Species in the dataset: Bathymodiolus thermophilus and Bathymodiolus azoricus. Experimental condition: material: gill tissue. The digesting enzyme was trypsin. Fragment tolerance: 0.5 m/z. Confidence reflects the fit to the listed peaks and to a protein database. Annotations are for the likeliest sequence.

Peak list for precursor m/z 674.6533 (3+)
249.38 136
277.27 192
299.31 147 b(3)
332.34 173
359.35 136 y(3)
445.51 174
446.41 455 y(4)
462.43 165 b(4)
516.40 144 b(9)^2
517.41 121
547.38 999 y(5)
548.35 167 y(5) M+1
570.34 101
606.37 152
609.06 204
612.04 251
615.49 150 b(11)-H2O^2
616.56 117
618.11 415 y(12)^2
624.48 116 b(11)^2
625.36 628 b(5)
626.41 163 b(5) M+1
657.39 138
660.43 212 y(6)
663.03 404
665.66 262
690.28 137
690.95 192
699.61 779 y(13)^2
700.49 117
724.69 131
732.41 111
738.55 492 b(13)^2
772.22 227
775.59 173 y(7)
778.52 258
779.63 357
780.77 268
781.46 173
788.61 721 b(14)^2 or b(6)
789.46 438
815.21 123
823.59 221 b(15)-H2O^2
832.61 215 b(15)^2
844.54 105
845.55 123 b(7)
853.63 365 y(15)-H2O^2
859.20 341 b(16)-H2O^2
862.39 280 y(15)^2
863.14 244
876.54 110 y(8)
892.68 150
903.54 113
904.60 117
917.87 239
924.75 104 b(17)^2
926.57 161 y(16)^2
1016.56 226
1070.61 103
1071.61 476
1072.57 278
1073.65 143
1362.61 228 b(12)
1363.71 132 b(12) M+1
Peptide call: GIQYYYGDADTDITSALR [almost certain]
PTMs: none
Molecular formula: C89H132N22O32
Precursor mass error: +0.1 ppm
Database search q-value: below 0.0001
Precursor neutral mass: 2020.938 Da